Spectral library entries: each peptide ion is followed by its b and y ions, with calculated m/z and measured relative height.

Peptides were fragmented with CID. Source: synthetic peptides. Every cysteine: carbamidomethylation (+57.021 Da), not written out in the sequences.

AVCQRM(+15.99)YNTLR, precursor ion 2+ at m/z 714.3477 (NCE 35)
peak(288.203, 22) y(2)+
peak(331.143, 10) b(3)+
peak(381.673, 3) b(6)++
peak(389.251, 22) y(3)+
peak(407.200, 4) y(6)++
peak(459.202, 2) b(4)+
peak(463.205, 10) b(7)++
peak(485.250, 10) y(7)++
peak(503.294, 27) y(4)+
peak(520.226, 11) b(8)++
peak(549.280, 32) y(8)++
peak(570.750, 27) b(9)++
peak(615.303, 56) b(5)+
peak(627.292, 22) b(10)++
peak(666.357, 62) y(5)+
peak(678.829, 53) y(10)++
peak(762.339, 12) b(6)+
peak(813.392, 36) y(6)+
peak(925.402, 18) b(7)+
peak(969.493, 6) y(7)+
peak(1039.445, 22) b(8)+
peak(1097.552, 3) y(8)+
peak(1140.492, 31) b(9)+
peak(1253.577, 100) b(10)+
peak(1257.583, 1) y(9)+

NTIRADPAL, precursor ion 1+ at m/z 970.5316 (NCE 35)
peak(300.192, 1) y(3)+
peak(329.182, 1) b(3)+
peak(415.219, 1) y(4)+
peak(485.283, 3) b(4)+
peak(486.256, 1) y(5)+
peak(556.320, 1) b(5)+
peak(642.357, 1) y(6)+
peak(671.347, 100) b(6)+
peak(755.441, 1) y(7)+
peak(768.400, 1) b(7)+
peak(839.437, 3) b(8)+
peak(856.489, 1) y(8)+

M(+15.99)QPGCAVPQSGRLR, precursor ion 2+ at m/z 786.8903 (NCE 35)
peak(276.101, 9) b(2)+
peak(288.203, 4) y(2)+
peak(373.154, 3) b(3)+
peak(407.238, 6) y(7)++
peak(430.175, 9) b(4)+
peak(444.304, 18) y(3)+
peak(492.291, 11) y(9)++
peak(501.326, 10) y(4)+
peak(572.306, 23) y(10)++
peak(588.358, 9) y(5)+
peak(590.206, 4) b(5)+
peak(643.292, 8) b(12)++
peak(649.343, 100) y(12)++
peak(661.243, 14) b(6)+
peak(699.834, 5) b(13)++
peak(713.373, 32) y(13)++
peak(716.416, 7) y(6)+
peak(760.312, 39) b(7)+
peak(813.469, 50) y(7)+
peak(857.364, 1) b(8)+
peak(912.537, 11) y(8)+
peak(983.574, 7) y(9)+
peak(985.423, 4) b(9)+
peak(1072.455, 1) b(10)+
peak(1143.605, 3) y(10)+
peak(1200.627, 2) y(11)+
peak(1285.578, 7) b(12)+
peak(1297.679, 19) y(12)+
peak(1398.662, 19) b(13)+
peak(1425.738, 7) y(13)+

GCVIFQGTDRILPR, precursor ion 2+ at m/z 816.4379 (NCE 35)
peak(272.172, 9) y(2)+
peak(317.128, 13) b(3)+
peak(385.256, 8) y(3)+
peak(430.212, 6) b(4)+
peak(464.272, 5) y(8)++
peak(498.340, 19) y(4)+
peak(528.301, 3) y(9)++
peak(567.772, 2) b(10)++
peak(577.280, 9) b(5)+
peak(601.836, 7) y(10)++
peak(624.314, 1) b(11)++
peak(654.441, 100) y(5)+
peak(658.378, 8) y(11)++
peak(705.339, 6) b(6)+
peak(707.912, 6) y(12)++
peak(729.382, 1) b(13)++
peak(762.360, 10) b(7)+
peak(769.468, 3) y(6)+
peak(787.927, 5) y(13)++
peak(863.408, 1) b(8)+
peak(870.516, 1) y(7)+
peak(927.537, 3) y(8)+
peak(978.435, 16) b(9)+
peak(1055.596, 2) y(9)+
peak(1134.536, 8) b(10)+
peak(1202.664, 4) y(10)+
peak(1247.620, 9) b(11)+
peak(1315.748, 1) y(11)+
peak(1360.704, 33) b(12)+
peak(1414.817, 1) y(12)+
peak(1457.757, 5) b(13)+

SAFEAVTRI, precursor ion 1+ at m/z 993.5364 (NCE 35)
peak(288.203, 3) y(2)+
peak(306.145, 2) b(3)+
peak(389.251, 4) y(3)+
peak(435.187, 5) b(4)+
peak(488.319, 27) y(4)+
peak(506.225, 26) b(5)+
peak(559.356, 100) y(5)+
peak(605.293, 21) b(6)+
peak(688.399, 12) y(6)+
peak(706.341, 9) b(7)+
peak(835.467, 6) y(7)+
peak(862.442, 83) b(8)+
peak(906.504, 3) y(8)+

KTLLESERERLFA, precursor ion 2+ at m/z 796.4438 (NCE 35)
peak(230.150, 1) b(2)+
peak(237.123, 1) y(2)+
peak(336.700, 1) b(6)++
peak(343.234, 4) b(3)+
peak(350.207, 1) y(3)+
peak(396.230, 2) y(6)++
peak(401.221, 1) b(7)++
peak(456.318, 5) b(4)+
peak(460.751, 1) y(7)++
peak(479.272, 1) b(8)++
peak(504.267, 16) y(8)++
peak(506.309, 69) y(4)+
peak(543.793, 3) b(9)++
peak(568.788, 6) y(9)++
peak(585.361, 20) b(5)+
peak(621.844, 76) b(10)++
peak(625.330, 8) y(10)++
peak(635.351, 26) y(5)+
peak(672.393, 5) b(6)+
peak(678.386, 14) b(11)++
peak(681.872, 25) y(11)++
peak(732.396, 46) y(12)++
peak(751.920, 100) b(12)++
peak(791.452, 5) y(6)+
peak(801.435, 5) b(7)+
peak(920.495, 4) y(7)+
peak(957.536, 19) b(8)+
peak(1007.527, 46) y(8)+
peak(1086.579, 52) b(9)+
peak(1136.569, 7) y(9)+
peak(1242.680, 1) b(10)+
peak(1249.654, 2) y(10)+
peak(1355.764, 1) b(11)+
peak(1362.738, 3) y(11)+
peak(1463.785, 1) y(12)+
peak(1502.833, 1) b(12)+

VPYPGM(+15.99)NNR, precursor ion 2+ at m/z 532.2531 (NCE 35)
peak(175.119, 1) y(1)+
peak(197.128, 14) b(2)+
peak(289.162, 1) y(2)+
peak(304.134, 1) y(5)++
peak(352.661, 24) y(6)++
peak(360.192, 27) b(3)+
peak(403.205, 2) y(3)+
peak(434.193, 61) y(7)++
peak(457.245, 1) b(4)+
peak(482.719, 81) y(8)++
peak(514.266, 2) b(5)+
peak(550.240, 1) y(4)+
peak(607.262, 7) y(5)+
peak(661.301, 1) b(6)+
peak(704.314, 100) y(6)+
peak(775.344, 1) b(7)+
peak(867.378, 26) y(7)+
peak(889.387, 1) b(8)+
peak(964.431, 2) y(8)+

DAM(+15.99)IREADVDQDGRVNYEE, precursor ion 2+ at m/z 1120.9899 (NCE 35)
peak(334.107, 1) b(3)+
peak(440.166, 1) y(3)+
peak(447.191, 1) b(4)+
peak(509.237, 1) b(9)++
peak(554.209, 1) y(4)+
peak(555.247, 1) y(9)++
peak(603.292, 1) b(5)+
peak(653.278, 1) y(5)+
peak(662.294, 1) y(11)++
peak(688.293, 1) b(12)++
peak(732.334, 2) b(6)+
peak(755.326, 1) y(13)++
peak(794.855, 4) b(14)++
peak(803.372, 5) b(7)+
peak(809.379, 1) y(6)+
peak(844.389, 1) b(15)++
peak(866.400, 100) y(7)+
peak(897.898, 2) y(15)++
peak(901.410, 7) b(16)++
peak(918.399, 38) b(8)+
peak(954.440, 10) y(16)++
peak(981.427, 4) y(8)+
peak(1017.467, 8) b(9)+
peak(1027.958, 1) y(17)++
peak(1047.463, 12) b(18)++
peak(1063.476, 58) y(18)++
peak(1109.486, 8) y(9)+
peak(1132.494, 21) b(10)+
peak(1224.513, 4) y(10)+
peak(1260.552, 5) b(11)+
peak(1323.581, 58) y(11)+
peak(1375.579, 37) b(12)+
peak(1432.601, 1) b(13)+
peak(1438.608, 3) y(12)+
peak(1509.645, 4) y(13)+
peak(1588.702, 1) b(14)+
peak(1638.688, 2) y(14)+
peak(1794.789, 1) y(15)+
peak(1907.873, 1) y(16)+

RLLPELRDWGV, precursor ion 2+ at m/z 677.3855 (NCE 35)
peak(270.192, 2) b(2)+
peak(305.190, 1) b(5)++
peak(361.187, 1) y(3)+
peak(373.203, 1) y(6)++
peak(383.277, 6) b(3)+
peak(439.782, 10) b(7)++
peak(476.214, 2) y(4)+
peak(480.329, 1) b(4)+
peak(486.251, 1) y(8)++
peak(497.296, 100) b(8)++
peak(542.793, 1) y(9)++
peak(590.335, 3) b(9)++
peak(599.335, 2) y(10)++
peak(609.372, 41) b(5)+
peak(618.846, 9) b(10)++
peak(632.315, 4) y(5)+
peak(722.456, 5) b(6)+
peak(745.399, 35) y(6)+
peak(874.442, 1) y(7)+
peak(878.557, 1) b(7)+
peak(971.495, 10) y(8)+
peak(993.584, 1) b(8)+
peak(1084.579, 4) y(9)+
peak(1197.663, 5) y(10)+

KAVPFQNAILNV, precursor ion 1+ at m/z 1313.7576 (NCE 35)
peak(396.261, 1) b(4)+
peak(458.297, 1) y(4)+
peak(529.334, 1) y(5)+
peak(543.329, 3) b(5)+
peak(643.377, 7) y(6)+
peak(671.388, 47) b(6)+
peak(771.436, 3) y(7)+
peak(785.430, 13) b(7)+
peak(856.468, 26) b(8)+
peak(918.504, 1) y(8)+
peak(969.552, 87) b(9)+
peak(1015.557, 56) y(9)+
peak(1082.636, 100) b(10)+
peak(1114.625, 18) y(10)+
peak(1185.663, 4) y(11)+
peak(1196.679, 65) b(11)+

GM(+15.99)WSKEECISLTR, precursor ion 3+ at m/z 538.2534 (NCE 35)
peak(175.119, 1) y(1)+
peak(195.129, 1) y(3)++
peak(205.064, 6) b(2)+
peak(276.167, 4) y(2)+
peak(295.187, 2) y(5)++
peak(303.639, 1) b(5)++
peak(368.160, 1) b(6)++
peak(375.202, 3) y(6)++
peak(389.251, 10) y(3)+
peak(391.143, 5) b(3)+
peak(432.681, 5) b(7)++
peak(439.724, 2) y(7)++
peak(476.283, 52) y(4)+
peak(478.175, 3) b(4)+
peak(504.245, 3) y(8)++
peak(512.697, 13) b(8)++
peak(568.292, 4) y(9)++
peak(569.239, 25) b(9)++
peak(589.367, 16) y(5)+
peak(606.270, 2) b(5)+
peak(611.808, 22) y(10)++
peak(612.755, 6) b(10)++
peak(669.297, 3) b(11)++
peak(704.848, 100) y(11)++
peak(719.821, 2) b(12)++
peak(735.313, 3) b(6)+
peak(749.397, 5) y(6)+
peak(778.366, 1) y(12)++
peak(864.356, 3) b(7)+
peak(878.440, 1) y(7)+
peak(1007.483, 1) y(8)+
peak(1024.386, 6) b(8)+
peak(1137.470, 1) b(9)+
peak(1222.610, 1) y(10)+
peak(1224.502, 1) b(10)+

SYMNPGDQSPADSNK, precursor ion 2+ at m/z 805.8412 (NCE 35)
peak(251.103, 3) b(2)+
peak(261.156, 1) y(2)+
peak(348.188, 2) y(3)+
peak(382.143, 1) b(3)+
peak(463.215, 7) y(4)+
peak(496.186, 30) b(4)+
peak(509.725, 1) y(10)++
peak(534.252, 3) y(5)+
peak(558.252, 22) y(11)++
peak(593.239, 2) b(5)+
peak(615.273, 24) y(12)++
peak(631.305, 34) y(6)+
peak(650.260, 4) b(6)+
peak(680.794, 16) y(13)++
peak(718.337, 23) y(7)+
peak(846.395, 9) y(8)+
peak(893.346, 11) b(8)+
peak(961.422, 3) y(9)+
peak(980.378, 11) b(9)+
peak(1018.444, 8) y(10)+
peak(1115.496, 100) y(11)+
peak(1229.539, 19) y(12)+
peak(1263.495, 2) b(12)+
peak(1360.580, 3) y(13)+

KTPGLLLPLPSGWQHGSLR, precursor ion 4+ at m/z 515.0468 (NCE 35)
peak(164.105, 1) b(3)++
peak(175.119, 3) y(1)+
peak(190.443, 1) y(5)+++
peak(230.150, 1) b(2)+
peak(233.130, 1) y(6)+++
peak(249.158, 1) b(5)++
peak(285.161, 1) y(5)++
peak(288.203, 2) y(2)+
peak(295.156, 1) y(7)+++
peak(305.700, 3) b(6)++
peak(314.163, 1) y(8)+++
peak(327.203, 1) b(3)+
peak(343.174, 2) y(9)+++
peak(349.191, 2) y(6)++
peak(362.242, 33) b(7)++
peak(375.525, 13) y(10)+++
peak(384.224, 3) b(4)+
peak(410.768, 6) b(8)++
peak(413.219, 2) y(11)+++
peak(432.257, 3) y(4)+
peak(442.230, 3) y(7)++
peak(445.570, 73) y(12)+++
peak(467.310, 13) b(9)++
peak(483.265, 13) y(13)+++
peak(497.308, 54) b(5)+
peak(515.837, 1) b(10)++
peak(542.644, 2) b(15)+++
peak(558.654, 2) y(15)+++
peak(559.353, 1) b(11)++
peak(562.783, 37) y(10)++
peak(569.315, 3) y(5)+
peak(587.863, 2) b(12)++
peak(590.661, 1) b(17)+++
peak(610.012, 1) y(17)+++
peak(610.392, 21) b(6)+
peak(619.325, 8) y(11)++
peak(628.356, 1) b(18)+++
peak(643.695, 5) y(18)+++
peak(667.852, 100) y(12)++
peak(680.903, 5) b(13)++
peak(697.374, 1) y(6)+
peak(723.476, 19) b(7)+
peak(724.394, 14) y(13)++
peak(813.462, 1) b(15)++
peak(820.529, 1) b(8)+
peak(837.478, 1) y(15)++
peak(865.989, 1) y(16)++
peak(883.453, 2) y(7)+
peak(885.489, 1) b(17)++
peak(914.515, 1) y(17)++
peak(933.613, 3) b(9)+
peak(940.475, 1) y(8)+
peak(942.031, 1) b(18)++
peak(1027.507, 1) y(9)+

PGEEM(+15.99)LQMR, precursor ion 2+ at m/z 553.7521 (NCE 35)
peak(155.081, 1) b(2)+
peak(175.119, 20) y(1)+
peak(274.155, 1) y(4)++
peak(284.124, 38) b(3)+
peak(306.159, 45) y(2)+
peak(347.672, 2) y(5)++
peak(412.194, 2) y(6)++
peak(413.167, 70) b(4)+
peak(434.218, 59) y(3)+
peak(505.226, 11) y(8)++
peak(547.302, 47) y(4)+
peak(560.202, 4) b(5)+
peak(673.286, 20) b(6)+
peak(694.337, 100) y(5)+
peak(801.345, 22) b(7)+
peak(823.380, 56) y(6)+
peak(932.385, 21) b(8)+
peak(952.423, 37) y(7)+
peak(1009.444, 75) y(8)+